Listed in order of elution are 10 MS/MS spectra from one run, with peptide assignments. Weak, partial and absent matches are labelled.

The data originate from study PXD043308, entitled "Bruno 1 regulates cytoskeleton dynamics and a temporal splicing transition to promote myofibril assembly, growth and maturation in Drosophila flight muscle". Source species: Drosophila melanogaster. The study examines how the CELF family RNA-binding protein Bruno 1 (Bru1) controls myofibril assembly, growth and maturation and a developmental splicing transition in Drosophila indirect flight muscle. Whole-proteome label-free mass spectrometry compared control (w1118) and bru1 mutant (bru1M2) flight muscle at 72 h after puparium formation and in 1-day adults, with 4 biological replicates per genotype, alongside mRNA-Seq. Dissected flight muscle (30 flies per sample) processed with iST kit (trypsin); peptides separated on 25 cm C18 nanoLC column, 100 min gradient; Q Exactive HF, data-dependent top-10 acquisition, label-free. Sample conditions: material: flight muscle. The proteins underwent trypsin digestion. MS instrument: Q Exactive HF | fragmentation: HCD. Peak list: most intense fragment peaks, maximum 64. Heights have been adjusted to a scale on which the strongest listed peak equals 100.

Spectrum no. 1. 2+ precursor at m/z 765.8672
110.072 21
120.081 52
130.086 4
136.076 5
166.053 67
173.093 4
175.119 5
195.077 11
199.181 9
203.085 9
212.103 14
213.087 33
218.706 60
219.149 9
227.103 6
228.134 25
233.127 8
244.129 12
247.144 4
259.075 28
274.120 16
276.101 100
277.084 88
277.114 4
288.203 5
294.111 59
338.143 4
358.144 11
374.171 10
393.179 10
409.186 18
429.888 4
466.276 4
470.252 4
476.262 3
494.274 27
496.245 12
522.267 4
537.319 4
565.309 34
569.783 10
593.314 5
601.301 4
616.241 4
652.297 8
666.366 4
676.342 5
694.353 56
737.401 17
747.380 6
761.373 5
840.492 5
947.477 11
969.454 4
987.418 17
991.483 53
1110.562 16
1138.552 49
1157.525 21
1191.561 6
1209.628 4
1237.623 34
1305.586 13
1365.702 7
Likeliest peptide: TAAIHAEAPEFVQM(ox) 99%
Monoisotopic mass: 1529.7184 Da
Bonds covered: 9 of 13
Species: Drosophila melanogaster
Termini: one end was not made by the enzyme
Assigned peaks: 110.072 = Imm-H; 120.081 = Imm-F; 166.053 = y1; 173.093 = b2; 219.149 = internal FV-CO; 227.103 = internal PE; 228.134 = internal VQ; 244.129 = b3; 247.144 = internal FV; 276.101 = y2-H2O; 277.084 = y2-NH3; 294.111 = y2; 338.143 = internal HAE; 374.171 = internal PEF; 393.179 = y3; 409.186 = internal HAEA; 466.276 = a5; 476.262 = b5-H2O; 494.274 = b5; 496.245 = b10^2; 565.309 = b6; 569.783 = b11^2; 601.301 = internal PEFVQ; 676.342 = b7-H2O; 694.353 = b7; 747.380 = b8-H2O; 991.483 = b10; 1110.562 = a11; 1138.552 = b11; 1209.628 = a12; 1237.623 = b12

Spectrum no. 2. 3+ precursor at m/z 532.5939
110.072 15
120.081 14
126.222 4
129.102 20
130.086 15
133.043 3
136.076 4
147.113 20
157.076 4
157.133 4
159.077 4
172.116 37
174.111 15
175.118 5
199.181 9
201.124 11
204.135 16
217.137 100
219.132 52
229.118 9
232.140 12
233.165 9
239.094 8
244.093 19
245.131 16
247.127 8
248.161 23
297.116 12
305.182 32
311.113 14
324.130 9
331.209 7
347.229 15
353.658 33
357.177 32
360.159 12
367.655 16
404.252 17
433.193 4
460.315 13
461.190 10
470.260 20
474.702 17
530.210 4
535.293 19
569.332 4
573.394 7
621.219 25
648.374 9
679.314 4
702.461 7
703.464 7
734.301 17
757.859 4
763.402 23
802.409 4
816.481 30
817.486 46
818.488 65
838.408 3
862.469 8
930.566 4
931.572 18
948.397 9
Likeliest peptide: DAHHC(cam)LVDLMVTGK 99%
Monoisotopic mass: 1594.7596 Da
Bonds covered: 11 of 13
Species: Drosophila melanogaster
Assigned peaks: 110.072 = Imm-H; 129.102 = y1-H2O; 130.086 = y1-NH3; 133.043 = Imm-C(cam); 147.113 = y1; 159.077 = a2; 204.135 = y2; 305.182 = y3; 311.113 = b5^2; 324.130 = b3; 360.159 = internal DLM; 367.655 = b6^2; 404.252 = y4; 433.193 = a4; 461.190 = b4; 474.702 = b8^2; 535.293 = y5; 621.219 = b5; 648.374 = y6; 734.301 = b6; 763.402 = y7; 862.469 = y8; 948.397 = b8

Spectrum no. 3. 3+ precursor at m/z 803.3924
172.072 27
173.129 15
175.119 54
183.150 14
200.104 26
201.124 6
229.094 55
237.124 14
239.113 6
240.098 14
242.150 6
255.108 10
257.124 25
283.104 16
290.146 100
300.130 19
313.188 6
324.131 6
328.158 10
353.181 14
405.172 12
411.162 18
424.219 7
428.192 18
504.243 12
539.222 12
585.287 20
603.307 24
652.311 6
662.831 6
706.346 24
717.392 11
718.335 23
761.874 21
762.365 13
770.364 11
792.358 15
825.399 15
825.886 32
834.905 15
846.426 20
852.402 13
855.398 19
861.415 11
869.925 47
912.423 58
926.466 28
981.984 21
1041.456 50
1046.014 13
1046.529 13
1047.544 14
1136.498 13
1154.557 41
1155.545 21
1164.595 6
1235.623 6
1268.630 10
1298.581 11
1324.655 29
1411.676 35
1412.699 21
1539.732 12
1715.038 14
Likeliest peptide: NGGAQQLAQQSGLLEGHDVVDDR via the M+1 peak 99%
Monoisotopic mass: 2406.1524 Da
Bonds covered: 19 of 22
Assigned peaks: 172.072 = b2; 175.119 = y1; 200.104 = internal AQ; 229.094 = b3; 242.150 = internal QL; 257.124 = internal QQ; 283.104 = b4-NH3; 290.146 = y2; 300.130 = b4; 313.188 = internal QLA; 324.131 = internal EGH; 405.172 = y3; 411.162 = b5-NH3; 428.192 = b5; 504.243 = y4; 539.222 = b6-NH3; 603.307 = y5; 652.311 = b7-NH3; 662.831 = y12^2; 706.346 = y13^2; 718.335 = y6; 761.874 = y14-NH3^2; 770.364 = y14^2; 825.399 = y15-H2O^2; 825.886 = y15-NH3^2; 855.398 = y7; 861.415 = y16-NH3^2; 869.925 = y16^2; 912.423 = y8; 926.466 = y17^2; 981.984 = y18-NH3^2; 1041.456 = y9; 1046.014 = y19-NH3^2; 1154.557 = y10; 1235.623 = b13-H2O; 1324.655 = y12; 1411.676 = y13; 1539.732 = y14

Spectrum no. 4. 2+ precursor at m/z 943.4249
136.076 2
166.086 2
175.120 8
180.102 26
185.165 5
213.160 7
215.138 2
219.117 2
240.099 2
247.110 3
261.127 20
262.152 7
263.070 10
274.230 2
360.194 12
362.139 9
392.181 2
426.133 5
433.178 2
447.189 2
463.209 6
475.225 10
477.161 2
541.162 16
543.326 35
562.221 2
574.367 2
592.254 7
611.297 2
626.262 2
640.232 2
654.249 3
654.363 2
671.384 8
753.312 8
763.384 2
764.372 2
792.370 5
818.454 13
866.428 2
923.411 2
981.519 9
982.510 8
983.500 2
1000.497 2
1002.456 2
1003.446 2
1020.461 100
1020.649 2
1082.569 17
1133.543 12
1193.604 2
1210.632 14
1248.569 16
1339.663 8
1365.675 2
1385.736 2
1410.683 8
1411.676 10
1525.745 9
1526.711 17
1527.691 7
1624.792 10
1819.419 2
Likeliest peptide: IVM(ox)DYDIPMTVEQC(cam)R 99%
Monoisotopic mass: 1884.8420 Da
Bonds covered: 11 of 14
Species: Drosophila melanogaster
Termini: one end was not made by the enzyme
Assigned peaks: 136.076 = Imm-Y; 175.120 = y1; 185.165 = a2; 213.160 = b2; 360.194 = b3; 362.139 = internal VM(ox)D; 392.181 = internal YDI; 426.133 = internal M(ox)DY; 463.209 = y3; 475.225 = b4; 541.162 = internal M(ox)DYD; 592.254 = y4; 753.312 = b6; 792.370 = y6; 923.411 = y7; 1002.456 = y8-H2O; 1003.446 = y8-NH3; 1020.461 = y8; 1133.543 = y9; 1248.569 = y10

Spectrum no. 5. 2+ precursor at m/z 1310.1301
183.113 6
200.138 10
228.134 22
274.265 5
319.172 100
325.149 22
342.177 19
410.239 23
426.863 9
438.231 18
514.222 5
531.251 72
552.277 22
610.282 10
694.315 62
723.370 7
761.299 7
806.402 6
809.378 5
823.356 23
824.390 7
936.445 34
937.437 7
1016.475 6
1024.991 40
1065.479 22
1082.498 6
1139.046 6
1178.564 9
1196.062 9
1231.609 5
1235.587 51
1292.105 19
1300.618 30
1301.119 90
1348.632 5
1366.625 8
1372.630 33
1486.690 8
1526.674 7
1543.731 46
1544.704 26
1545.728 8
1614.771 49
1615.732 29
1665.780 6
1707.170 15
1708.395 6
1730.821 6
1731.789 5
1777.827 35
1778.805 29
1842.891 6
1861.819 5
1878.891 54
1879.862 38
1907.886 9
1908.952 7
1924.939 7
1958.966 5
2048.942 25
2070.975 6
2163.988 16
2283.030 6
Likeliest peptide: QVNIDGITYAGNHGLEIEYPDGSR via the M+1 peak 99%
Monoisotopic mass: 2617.2409 Da
Bonds covered: 14 of 23
Assigned peaks: 200.138 = a2; 228.134 = b2; 319.172 = y3; 325.149 = b3-NH3; 342.177 = b3; 438.231 = b4-NH3; 514.222 = y5-NH3; 531.251 = y5; 552.277 = b5-H2O; 610.282 = b6-NH3; 694.315 = y6; 723.370 = b7-NH3; 823.356 = y7; 936.445 = y8; 1016.475 = y19-NH3^2; 1024.991 = y19^2; 1065.479 = y9; 1082.498 = y20^2; 1139.046 = y21^2; 1178.564 = y10; 1196.062 = y22^2; 1235.587 = y11; 1300.618 = precursor-H2O^2; 1301.119 = precursor-NH3^2; 1366.625 = b13-NH3; 1486.690 = y13; 1526.674 = y14-NH3; 1665.780 = b16-NH3; 1777.827 = y16; 1861.819 = y17-NH3; 1924.939 = b18; 2070.975 = b19-NH3; 2163.988 = y20

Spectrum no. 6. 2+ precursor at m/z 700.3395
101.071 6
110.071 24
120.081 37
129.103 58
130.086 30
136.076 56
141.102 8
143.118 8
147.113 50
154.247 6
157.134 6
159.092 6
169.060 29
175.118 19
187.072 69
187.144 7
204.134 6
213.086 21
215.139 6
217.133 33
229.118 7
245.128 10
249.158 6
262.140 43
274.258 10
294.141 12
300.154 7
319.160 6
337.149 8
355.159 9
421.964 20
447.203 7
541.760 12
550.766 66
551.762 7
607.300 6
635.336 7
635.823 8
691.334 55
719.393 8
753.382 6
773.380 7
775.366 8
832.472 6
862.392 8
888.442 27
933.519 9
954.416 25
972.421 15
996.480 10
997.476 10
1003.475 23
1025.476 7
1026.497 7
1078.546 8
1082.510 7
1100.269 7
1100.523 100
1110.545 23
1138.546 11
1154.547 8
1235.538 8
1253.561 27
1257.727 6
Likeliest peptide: EGLPDLSQYLDK plus a sodium ion in place of a proton (+21.982 Da), site not determined 90%
Species: Drosophila melanogaster
Assigned peaks: 101.071 = Imm-Q; 129.103 = y1-H2O; 130.086 = y1-NH3; 136.076 = Imm-Y; 147.113 = y1; 169.060 = b2-H2O; 187.072 = b2; 229.118 = internal LD; 262.140 = y2; 300.154 = b3; 541.760 = y9-H2O^2; 550.766 = y9^2; 607.300 = y10^2; 635.823 = y11^2; 691.334 = precursor-H2O^2; 753.382 = y6; 862.392 = b8; 1003.475 = y8; 1082.510 = y9-H2O; 1100.523 = y9; 1110.545 = a10; 1138.546 = b10; 1235.538 = b11-H2O; 1253.561 = b11

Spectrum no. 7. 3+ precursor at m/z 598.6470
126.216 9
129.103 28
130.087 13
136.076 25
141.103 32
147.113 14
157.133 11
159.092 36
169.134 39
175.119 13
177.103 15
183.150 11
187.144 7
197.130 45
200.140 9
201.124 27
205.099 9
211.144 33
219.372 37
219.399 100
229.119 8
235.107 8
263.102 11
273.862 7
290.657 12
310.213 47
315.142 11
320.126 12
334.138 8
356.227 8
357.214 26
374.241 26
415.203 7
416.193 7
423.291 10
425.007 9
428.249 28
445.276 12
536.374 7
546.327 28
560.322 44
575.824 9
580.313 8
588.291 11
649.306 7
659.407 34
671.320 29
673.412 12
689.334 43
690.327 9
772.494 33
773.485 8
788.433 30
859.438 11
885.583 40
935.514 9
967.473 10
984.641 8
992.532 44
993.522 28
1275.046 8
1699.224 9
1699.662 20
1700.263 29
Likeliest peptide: K(cam)EIC(cam)TLGFDLWQVK 45%; KE(cam)IC(cam)TLGFDLWQVK 15%; (cam)-KEIC(cam)TLGFDLWQVK 10%
Positional isomers that this scan does not fully resolve.
Assigned peaks (top candidate): 129.103 = y1-H2O; 130.087 = y1-NH3; 147.113 = y1; 159.092 = Imm-W; 320.126 = internal GFD; 357.214 = y3-NH3; 374.241 = y3; 415.203 = internal DLW; 428.249 = b3; 560.322 = y4; 588.291 = b4; 671.320 = b5-H2O; 673.412 = y5; 689.334 = b5; 788.433 = y6; 859.438 = b7; 935.514 = y7; 992.532 = y8

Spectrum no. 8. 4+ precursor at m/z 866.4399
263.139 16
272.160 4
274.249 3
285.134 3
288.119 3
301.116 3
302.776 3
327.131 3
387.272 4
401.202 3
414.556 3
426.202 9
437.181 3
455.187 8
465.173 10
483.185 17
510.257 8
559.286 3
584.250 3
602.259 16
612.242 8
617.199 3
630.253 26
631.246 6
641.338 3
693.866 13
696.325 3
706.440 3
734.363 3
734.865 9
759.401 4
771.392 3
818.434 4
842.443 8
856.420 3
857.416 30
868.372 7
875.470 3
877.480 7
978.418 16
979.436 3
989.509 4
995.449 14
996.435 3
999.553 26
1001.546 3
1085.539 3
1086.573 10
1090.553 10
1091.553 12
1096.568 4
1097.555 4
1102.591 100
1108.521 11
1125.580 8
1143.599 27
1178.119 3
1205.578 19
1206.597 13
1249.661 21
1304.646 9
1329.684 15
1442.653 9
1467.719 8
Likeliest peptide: TADGQVFDLHK(cm)PEAIKIVGNYLQGNADTFDK 20%; TADGQVFDLHKPEAIK(cm)IVGNYLQGNADTFDK 15%
Positional isomers that this scan does not fully resolve.
Assigned peaks (top candidate): 288.119 = b3; 327.131 = b4-H2O; 455.187 = b5-H2O; 510.257 = y4; 641.338 = b17^3; 696.325 = y6; 978.418 = y9-NH3; 995.449 = y9; 1096.568 = b20^2; 1097.555 = y29^3; 1108.521 = y10; 1178.119 = b21^2; 1249.661 = y22-H2O^2; 1442.653 = y13

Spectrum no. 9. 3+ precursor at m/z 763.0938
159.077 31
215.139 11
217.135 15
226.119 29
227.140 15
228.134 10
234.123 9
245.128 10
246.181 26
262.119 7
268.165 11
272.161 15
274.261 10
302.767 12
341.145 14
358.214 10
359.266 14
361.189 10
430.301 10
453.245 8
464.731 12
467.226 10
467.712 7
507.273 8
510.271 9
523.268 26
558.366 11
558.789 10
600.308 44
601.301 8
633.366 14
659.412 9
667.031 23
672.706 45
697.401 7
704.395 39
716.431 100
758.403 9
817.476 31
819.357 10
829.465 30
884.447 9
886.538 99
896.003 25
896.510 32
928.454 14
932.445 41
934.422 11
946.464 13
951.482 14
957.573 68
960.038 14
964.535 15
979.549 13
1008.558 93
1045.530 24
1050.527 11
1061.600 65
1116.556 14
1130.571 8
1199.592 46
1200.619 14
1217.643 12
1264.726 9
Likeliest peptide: SALPQDNALLATLAGLGTGAAIVK plus a sodium ion in place of a proton (+21.982 Da), site not determined 90%
Species: Drosophila melanogaster
Assigned peaks: 159.077 = b2; 215.139 = internal TL; 226.119 = internal PQ; 228.134 = internal GLG; 246.181 = y2; 272.161 = b3; 359.266 = y3; 430.301 = y4; 558.366 = y6; 659.412 = y7; 672.706 = y21^3; 716.431 = y8; 819.357 = b8; 886.538 = y10; 896.003 = y19^2; 896.510 = y19^2 M+1; 932.445 = b9; 957.573 = y11; 960.038 = y20^2; 1008.558 = y21^2; 1045.530 = b10; 1116.556 = b11; 1199.592 = b12-H2O

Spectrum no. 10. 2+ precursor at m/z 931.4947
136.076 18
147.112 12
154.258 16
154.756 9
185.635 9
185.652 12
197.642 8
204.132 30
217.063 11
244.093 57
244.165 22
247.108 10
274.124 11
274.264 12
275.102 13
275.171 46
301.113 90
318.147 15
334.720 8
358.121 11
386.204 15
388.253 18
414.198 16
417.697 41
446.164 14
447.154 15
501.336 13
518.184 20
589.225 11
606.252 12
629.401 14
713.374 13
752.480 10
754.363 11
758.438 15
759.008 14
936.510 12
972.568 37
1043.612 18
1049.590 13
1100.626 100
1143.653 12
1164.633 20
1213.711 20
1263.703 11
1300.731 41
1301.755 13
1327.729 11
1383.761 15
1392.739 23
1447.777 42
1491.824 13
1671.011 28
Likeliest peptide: DQGIM(ox)SLGATLEQIIAGK via the M+1 peak 99%
Monoisotopic mass: 1859.9663 Da
Bonds covered: 15 of 17
Species: Drosophila melanogaster
Assigned peaks: 147.112 = y1; 204.132 = y2; 244.093 = b2; 275.171 = y3; 301.113 = b3; 318.147 = internal GIM(ox); 386.204 = a4; 388.253 = y4; 414.198 = b4; 501.336 = y5; 629.401 = y6; 758.438 = y7; 972.568 = y9; 1043.612 = y10; 1100.626 = y11; 1213.711 = y12; 1300.731 = y13; 1447.777 = y14